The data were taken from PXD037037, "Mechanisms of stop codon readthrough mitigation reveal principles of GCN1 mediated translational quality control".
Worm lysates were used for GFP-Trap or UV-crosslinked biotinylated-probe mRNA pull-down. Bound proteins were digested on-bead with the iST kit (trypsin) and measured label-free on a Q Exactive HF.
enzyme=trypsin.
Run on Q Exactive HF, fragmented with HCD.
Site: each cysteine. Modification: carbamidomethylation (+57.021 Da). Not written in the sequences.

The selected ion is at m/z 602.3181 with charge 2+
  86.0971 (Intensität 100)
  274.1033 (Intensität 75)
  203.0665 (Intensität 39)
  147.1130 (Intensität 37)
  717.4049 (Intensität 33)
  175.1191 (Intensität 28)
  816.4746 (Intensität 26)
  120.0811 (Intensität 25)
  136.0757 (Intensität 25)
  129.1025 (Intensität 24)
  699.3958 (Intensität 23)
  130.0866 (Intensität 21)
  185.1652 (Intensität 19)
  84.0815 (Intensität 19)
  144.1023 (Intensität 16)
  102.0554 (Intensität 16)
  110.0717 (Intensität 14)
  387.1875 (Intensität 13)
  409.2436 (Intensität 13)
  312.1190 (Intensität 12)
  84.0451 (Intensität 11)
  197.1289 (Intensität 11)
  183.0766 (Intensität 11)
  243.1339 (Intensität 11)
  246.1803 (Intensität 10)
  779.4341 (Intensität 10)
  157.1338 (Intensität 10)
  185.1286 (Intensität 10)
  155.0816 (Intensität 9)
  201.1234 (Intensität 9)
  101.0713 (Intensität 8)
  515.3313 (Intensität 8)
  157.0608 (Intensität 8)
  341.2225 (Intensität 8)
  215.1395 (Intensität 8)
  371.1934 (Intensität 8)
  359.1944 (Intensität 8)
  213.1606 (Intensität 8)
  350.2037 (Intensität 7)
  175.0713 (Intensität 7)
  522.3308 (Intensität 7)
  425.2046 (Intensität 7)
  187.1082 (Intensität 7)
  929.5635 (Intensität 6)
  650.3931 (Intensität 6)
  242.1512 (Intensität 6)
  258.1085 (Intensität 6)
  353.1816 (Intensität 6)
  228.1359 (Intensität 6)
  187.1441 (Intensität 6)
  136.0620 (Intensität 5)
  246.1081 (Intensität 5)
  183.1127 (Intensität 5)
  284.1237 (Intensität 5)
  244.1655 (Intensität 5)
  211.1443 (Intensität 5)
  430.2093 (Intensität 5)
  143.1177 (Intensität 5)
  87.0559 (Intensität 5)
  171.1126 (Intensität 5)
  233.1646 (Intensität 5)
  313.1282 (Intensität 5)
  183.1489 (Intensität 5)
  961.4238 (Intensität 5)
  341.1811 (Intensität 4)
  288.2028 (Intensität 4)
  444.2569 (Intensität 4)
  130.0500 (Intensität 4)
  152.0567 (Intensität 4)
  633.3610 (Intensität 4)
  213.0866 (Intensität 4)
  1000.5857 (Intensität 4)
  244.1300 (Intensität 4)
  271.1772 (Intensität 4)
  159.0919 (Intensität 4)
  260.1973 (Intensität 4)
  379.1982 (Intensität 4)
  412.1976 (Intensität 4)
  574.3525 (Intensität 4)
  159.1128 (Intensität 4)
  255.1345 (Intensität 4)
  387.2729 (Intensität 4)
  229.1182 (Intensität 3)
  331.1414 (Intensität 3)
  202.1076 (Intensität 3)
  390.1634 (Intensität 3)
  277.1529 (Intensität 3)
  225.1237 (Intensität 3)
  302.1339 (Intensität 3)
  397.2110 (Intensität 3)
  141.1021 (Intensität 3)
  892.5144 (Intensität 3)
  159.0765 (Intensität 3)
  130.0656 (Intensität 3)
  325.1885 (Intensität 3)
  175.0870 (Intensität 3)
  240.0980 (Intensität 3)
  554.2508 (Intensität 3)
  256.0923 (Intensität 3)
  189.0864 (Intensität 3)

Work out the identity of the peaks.
84.0451 is a1; 84.0815 is immonium K-NH3; 86.0971 is immonium L/I; 101.0713 is immonium Q; 102.0554 is immonium E; 129.1025 is y1-H2O; 130.0866 is y1-NH3; 136.0757 is immonium Y; 147.1130 is y1; 155.0816 is a2; 183.0766 is b2; 246.1803 is y2; 284.1237 is a3; 312.1190 is b3; 353.1816 is int LEQ-H2O; 371.1934 is int LEQ; 397.2110 is a4; 409.2436 is y3; 425.2046 is b4; 522.3308 is y4; 554.2508 is b5; 633.3610 is y5-NH3; 650.3931 is y5; 779.4341 is y6; 892.5144 is y7

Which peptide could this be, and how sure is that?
{"(pyro)-QAELEQIYVK": "almost certain, 99%"}

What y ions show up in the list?
y1, y2, y3, y4, y5, y6 and y7.

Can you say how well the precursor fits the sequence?
m/z (calc) = 602.3164; error = +2.8 ppm.